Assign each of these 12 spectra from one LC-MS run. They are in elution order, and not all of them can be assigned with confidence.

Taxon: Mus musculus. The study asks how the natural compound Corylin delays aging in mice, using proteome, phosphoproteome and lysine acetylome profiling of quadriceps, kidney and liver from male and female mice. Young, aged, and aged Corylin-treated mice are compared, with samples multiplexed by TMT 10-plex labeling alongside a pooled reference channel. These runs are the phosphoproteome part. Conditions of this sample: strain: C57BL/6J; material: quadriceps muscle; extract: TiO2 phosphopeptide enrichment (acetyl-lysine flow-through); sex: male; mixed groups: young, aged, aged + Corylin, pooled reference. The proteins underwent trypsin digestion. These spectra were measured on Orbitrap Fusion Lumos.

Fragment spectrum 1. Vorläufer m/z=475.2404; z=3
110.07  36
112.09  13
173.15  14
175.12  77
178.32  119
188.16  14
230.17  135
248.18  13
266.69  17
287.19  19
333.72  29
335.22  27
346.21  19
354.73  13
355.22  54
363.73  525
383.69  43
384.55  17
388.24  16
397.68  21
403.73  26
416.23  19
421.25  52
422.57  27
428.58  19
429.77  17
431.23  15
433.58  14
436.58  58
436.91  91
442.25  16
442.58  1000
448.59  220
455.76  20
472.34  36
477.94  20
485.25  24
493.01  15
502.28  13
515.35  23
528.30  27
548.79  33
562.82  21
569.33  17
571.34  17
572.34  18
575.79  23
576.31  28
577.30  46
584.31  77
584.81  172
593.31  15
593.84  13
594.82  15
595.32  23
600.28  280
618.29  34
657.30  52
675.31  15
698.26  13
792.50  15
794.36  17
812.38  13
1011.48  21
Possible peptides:
  (tmt)-GES(ph)DGHK(tmt)R, 0.98
Mods: a TMT 6/10/11-plex tag on the N-terminus, phosphorylation on S3 and a TMT 6/10/11-plex tag on K7 | Precursor error: -2.0 ppm | Measured neutral mass: 1422.699 Da
Marked peaks: 175.12 = y1; 266.69 = y2^2+; 335.22 = y3^2+; 363.73 = y4^2+; 421.25 = y5^2+; 287.19 = b1; 416.23 = b2; 698.26 = b4; 515.35 = y2-NH3; 355.22 = y4-NH3^2+; 455.76 = y6-H3PO4^2+; 485.25 = b3-H3PO4; 600.28 = b4-H3PO4; 657.30 = b5-H3PO4; 794.36 = b6-H3PO4; 397.68 = b6-H3PO4^2+; 576.31 = b7-H3PO4^2+; 388.24 = a2; 442.58 = p-H3PO4^3+; 110.07 = immonium H; 112.09 = immonium R-NH3; 230.17 = intact tag

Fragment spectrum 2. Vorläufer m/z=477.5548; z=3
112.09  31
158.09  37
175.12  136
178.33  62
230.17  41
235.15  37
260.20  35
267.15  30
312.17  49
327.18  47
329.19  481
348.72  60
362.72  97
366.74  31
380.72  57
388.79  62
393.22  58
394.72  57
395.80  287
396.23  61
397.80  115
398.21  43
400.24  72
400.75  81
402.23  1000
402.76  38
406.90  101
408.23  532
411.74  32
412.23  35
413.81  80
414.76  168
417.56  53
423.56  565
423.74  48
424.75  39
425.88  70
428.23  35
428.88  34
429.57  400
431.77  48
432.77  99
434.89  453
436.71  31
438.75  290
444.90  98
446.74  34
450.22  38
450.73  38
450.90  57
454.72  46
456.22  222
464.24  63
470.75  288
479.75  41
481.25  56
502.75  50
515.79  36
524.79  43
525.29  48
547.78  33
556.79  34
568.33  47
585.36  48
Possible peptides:
  (tmt)-M(ox)SPARM(ox)S(ph)PGR, 0.70
Measured neutral mass: 1429.643 Da
Marked peaks: 175.12 = y1; 329.19 = y3; 464.24 = b2; 394.72 = b5^2+; 158.09 = y1-NH3; 312.17 = y3-NH3; 398.21 = y4-H3PO4; 400.24 = b2-CH4SO; 568.33 = b4-CH4SO; 502.75 = b7-H3PO4^2+; 444.90 = p-H3PO4^3+; 456.22 = p-CH4SO^3+; 112.09 = immonium R-NH3; 230.17 = intact tag

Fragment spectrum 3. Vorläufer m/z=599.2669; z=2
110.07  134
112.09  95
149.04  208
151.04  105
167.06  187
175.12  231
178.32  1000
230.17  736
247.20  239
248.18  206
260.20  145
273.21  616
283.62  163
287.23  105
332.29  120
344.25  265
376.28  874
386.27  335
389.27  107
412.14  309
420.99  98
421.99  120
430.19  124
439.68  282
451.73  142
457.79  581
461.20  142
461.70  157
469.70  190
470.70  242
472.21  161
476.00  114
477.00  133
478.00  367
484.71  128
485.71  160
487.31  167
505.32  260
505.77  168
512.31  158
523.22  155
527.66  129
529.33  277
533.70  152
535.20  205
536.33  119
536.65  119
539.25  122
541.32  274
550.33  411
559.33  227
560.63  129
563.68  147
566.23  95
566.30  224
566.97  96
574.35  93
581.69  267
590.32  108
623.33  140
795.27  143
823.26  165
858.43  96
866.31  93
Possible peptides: no reliable match
Measured neutral mass: 1196.519 Da

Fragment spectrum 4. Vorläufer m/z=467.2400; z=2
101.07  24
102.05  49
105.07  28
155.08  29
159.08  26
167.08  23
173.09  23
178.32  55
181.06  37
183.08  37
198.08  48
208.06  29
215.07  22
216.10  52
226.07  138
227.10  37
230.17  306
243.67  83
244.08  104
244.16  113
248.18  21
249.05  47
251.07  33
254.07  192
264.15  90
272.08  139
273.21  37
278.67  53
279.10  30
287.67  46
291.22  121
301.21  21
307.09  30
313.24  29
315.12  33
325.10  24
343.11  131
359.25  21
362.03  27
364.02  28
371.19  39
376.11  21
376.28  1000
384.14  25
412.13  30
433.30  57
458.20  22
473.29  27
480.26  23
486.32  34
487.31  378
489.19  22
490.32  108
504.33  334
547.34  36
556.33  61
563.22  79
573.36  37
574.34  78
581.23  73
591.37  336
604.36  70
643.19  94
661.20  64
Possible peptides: none found
Measured neutral mass: 932.465 Da

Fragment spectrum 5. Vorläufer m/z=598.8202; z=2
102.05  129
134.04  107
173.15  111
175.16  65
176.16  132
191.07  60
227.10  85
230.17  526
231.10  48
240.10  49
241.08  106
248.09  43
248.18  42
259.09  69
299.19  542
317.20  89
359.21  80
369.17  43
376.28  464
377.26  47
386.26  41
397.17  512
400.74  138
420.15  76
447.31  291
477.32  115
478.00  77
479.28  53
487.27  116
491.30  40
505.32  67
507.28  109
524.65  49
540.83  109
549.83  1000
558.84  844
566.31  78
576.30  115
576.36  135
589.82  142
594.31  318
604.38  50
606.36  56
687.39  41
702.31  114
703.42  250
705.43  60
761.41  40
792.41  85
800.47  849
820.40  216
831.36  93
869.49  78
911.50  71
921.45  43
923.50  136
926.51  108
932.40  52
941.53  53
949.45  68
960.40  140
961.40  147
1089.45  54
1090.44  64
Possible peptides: unidentified
Measured neutral mass: 1195.626 Da

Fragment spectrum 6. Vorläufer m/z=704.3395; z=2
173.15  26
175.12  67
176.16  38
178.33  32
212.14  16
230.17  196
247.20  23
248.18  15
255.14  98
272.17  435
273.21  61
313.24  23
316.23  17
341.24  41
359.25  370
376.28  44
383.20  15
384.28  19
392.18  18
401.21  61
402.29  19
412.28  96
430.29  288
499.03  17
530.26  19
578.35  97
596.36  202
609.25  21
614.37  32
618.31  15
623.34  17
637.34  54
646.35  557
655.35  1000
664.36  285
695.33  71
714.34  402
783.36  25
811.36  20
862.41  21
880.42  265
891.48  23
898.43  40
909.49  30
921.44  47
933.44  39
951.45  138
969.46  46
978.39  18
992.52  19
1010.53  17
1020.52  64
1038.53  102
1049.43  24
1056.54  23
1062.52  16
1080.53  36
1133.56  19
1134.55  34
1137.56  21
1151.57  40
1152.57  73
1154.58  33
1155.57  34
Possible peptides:
  (tmt)-LSPS(ph)GNS(ph)K(tmt), 0.35
Measured neutral mass: 1406.664 Da
Marked peaks: 376.28 = y1; 714.34 = y4; 978.39 = y6; 430.29 = b2; 359.25 = y1-NH3; 783.36 = y5-H3PO4; 392.18 = y5-H3PO4^2+; 880.42 = y6-H3PO4; 412.28 = b2-H2O; 596.36 = b4-H3PO4; 402.29 = a2; 655.35 = p-H3PO4^2+; 695.33 = p-H2O^2+; 230.17 = intact tag

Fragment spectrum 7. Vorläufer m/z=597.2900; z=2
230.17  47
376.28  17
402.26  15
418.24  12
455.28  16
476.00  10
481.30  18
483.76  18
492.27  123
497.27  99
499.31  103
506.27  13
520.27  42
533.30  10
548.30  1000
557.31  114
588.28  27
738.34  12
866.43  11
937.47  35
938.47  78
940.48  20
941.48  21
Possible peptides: no reliable match
Measured neutral mass: 1192.565 Da

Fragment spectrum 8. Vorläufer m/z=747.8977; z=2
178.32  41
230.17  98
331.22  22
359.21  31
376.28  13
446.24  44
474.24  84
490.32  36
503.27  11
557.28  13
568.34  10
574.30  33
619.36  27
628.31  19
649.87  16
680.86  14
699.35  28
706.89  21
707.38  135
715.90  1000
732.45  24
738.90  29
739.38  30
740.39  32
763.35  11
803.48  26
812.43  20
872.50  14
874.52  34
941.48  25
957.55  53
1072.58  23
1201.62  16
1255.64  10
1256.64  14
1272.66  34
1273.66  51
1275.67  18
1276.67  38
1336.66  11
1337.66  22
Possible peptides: not identified
Measured neutral mass: 1493.781 Da

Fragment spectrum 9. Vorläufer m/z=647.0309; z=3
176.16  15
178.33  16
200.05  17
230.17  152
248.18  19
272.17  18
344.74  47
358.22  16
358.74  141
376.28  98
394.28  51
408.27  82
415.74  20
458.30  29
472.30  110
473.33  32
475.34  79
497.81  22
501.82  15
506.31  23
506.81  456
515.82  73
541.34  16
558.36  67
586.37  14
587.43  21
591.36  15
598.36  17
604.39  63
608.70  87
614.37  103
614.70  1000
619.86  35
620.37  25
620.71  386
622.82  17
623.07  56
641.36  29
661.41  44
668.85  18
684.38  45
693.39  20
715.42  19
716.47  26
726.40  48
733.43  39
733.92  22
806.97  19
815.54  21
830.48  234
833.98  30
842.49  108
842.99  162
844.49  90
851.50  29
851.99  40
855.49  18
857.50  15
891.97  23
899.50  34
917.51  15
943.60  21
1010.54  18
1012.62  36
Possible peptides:
  (tmt)-K(tmt)EVQS(ph)PEQVK(tmt), 0.85
Mods: a TMT 6/10/11-plex tag on the N-terminus, a TMT 6/10/11-plex tag on K1, phosphorylation on S5 and a TMT 6/10/11-plex tag on K10 | Precursor error: -4.5 ppm | Measured neutral mass: 1938.071 Da
Marked peaks: 376.28 = y1; 475.34 = y2; 587.43 = b1; 716.47 = b2; 358.74 = b2^2+; 815.54 = b3; 408.27 = b3^2+; 943.60 = b4; 472.30 = b4^2+; 668.85 = b7^2+; 586.37 = y3-NH3; 715.42 = y4-NH3; 1012.62 = b5-H3PO4; 506.81 = b5-H3PO4^2+; 619.86 = b7-H3PO4^2+; 733.43 = b9-H3PO4^2+; 614.37 = p-H3PO4^3+; 641.36 = p-NH3^3+; 230.17 = intact tag

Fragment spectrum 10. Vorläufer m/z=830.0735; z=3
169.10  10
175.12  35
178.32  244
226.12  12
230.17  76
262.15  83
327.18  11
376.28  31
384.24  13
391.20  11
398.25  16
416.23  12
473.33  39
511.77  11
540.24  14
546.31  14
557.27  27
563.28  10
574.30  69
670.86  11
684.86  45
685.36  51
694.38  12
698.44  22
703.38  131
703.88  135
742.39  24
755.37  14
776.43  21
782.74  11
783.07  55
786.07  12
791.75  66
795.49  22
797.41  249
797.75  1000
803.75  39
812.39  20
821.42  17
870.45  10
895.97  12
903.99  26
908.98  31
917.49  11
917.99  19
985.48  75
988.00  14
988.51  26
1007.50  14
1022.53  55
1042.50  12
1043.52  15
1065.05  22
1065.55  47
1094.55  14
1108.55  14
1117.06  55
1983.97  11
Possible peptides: none found
Measured neutral mass: 2487.199 Da

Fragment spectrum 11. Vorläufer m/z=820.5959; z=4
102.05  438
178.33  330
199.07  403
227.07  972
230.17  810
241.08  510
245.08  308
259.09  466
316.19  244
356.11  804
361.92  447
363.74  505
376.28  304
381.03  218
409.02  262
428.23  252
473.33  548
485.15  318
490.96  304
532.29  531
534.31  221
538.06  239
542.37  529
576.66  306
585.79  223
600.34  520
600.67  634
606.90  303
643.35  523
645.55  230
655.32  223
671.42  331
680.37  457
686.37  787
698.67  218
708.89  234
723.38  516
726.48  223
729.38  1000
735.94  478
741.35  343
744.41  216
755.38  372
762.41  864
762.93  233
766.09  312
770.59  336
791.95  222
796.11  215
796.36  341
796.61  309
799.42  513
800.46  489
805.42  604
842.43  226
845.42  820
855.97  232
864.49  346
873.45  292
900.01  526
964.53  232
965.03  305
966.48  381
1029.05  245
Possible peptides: none found
Measured neutral mass: 3278.354 Da

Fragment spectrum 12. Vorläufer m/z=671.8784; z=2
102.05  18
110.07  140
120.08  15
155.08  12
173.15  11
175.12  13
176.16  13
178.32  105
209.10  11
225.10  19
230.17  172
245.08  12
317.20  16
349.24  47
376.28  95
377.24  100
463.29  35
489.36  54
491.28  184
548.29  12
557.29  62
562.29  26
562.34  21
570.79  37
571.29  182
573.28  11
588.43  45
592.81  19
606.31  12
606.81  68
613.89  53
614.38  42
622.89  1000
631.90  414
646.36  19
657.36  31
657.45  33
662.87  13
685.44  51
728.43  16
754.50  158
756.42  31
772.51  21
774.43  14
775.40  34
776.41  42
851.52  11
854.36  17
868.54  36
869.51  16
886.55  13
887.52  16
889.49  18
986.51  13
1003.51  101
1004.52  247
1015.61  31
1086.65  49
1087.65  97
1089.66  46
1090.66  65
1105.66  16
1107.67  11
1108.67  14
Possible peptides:
  (tmt)-FNPS(ph)VLK(tmt), 0.90
Mods: a TMT 6/10/11-plex tag on the N-terminus, phosphorylation on S4 and a TMT 6/10/11-plex tag on K7 | Precursor error: -3.0 ppm | Measured neutral mass: 1341.742 Da
Marked peaks: 376.28 = y1; 489.36 = y2; 588.43 = y3; 377.24 = b1; 491.28 = b2; 657.45 = y4-H3PO4; 754.50 = y5-H3PO4; 868.54 = y6-H3PO4; 657.36 = b4-H3PO4; 756.42 = b5-H3PO4; 869.51 = b6-H3PO4; 349.24 = a1; 463.29 = a2; 622.89 = p-H3PO4^2+; 662.87 = p-H2O^2+; 120.08 = immonium F; 230.17 = intact tag